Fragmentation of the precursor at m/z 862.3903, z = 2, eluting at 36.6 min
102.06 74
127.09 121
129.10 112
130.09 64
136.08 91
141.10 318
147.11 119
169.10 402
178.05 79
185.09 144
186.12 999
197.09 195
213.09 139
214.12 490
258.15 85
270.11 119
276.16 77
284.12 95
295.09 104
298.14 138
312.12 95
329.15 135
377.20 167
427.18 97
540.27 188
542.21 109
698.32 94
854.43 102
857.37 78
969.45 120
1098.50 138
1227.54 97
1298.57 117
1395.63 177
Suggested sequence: NVDPAEEDTNVYTEK
Certainty: 99%
Elemental formula: C72H110N18O31
Calculated monoisotopic mass: 1722.7584 Da
Precursor error: +4.4 ppm
Share of listed intensity explained: 91%
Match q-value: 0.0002
Measured neutral mass: 1722.766 Da
Residues whose order the peaks leave open: N1-V2, T9-V11
What each peak is:
147.11 y(1)
276.16 y(2)
377.20 y(3)
540.27 y(4)
854.43 y(7)
969.45 y(8)
1098.50 y(9)
1227.54 y(10)
1298.57 y(11)
1395.63 y(12)
698.32 y(12)^2
214.12 b(2)
329.15 b(3)
129.10 y(1)-H2O
130.09 y(1)-NH3
258.15 y(2)-H2O
197.09 b(2)-NH3
312.12 b(3)-NH3
186.12 a(2)
141.10 int(PA-CO)
169.10 int(PA)
185.09 int(DP-CO)
213.09 int(DP)
284.12 int(DPA)
298.14 int(PAE)
427.18 int(PAEE)
542.21 int(PAEED)
102.06 imm. E
136.08 imm. Y

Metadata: Biological source: Equus caballus. Sample conditions: material: synovial fluid; extract: ProteoMiner depleted. Digestion of the proteins employed trypsin. Instrument of acquisition: Q Exactive.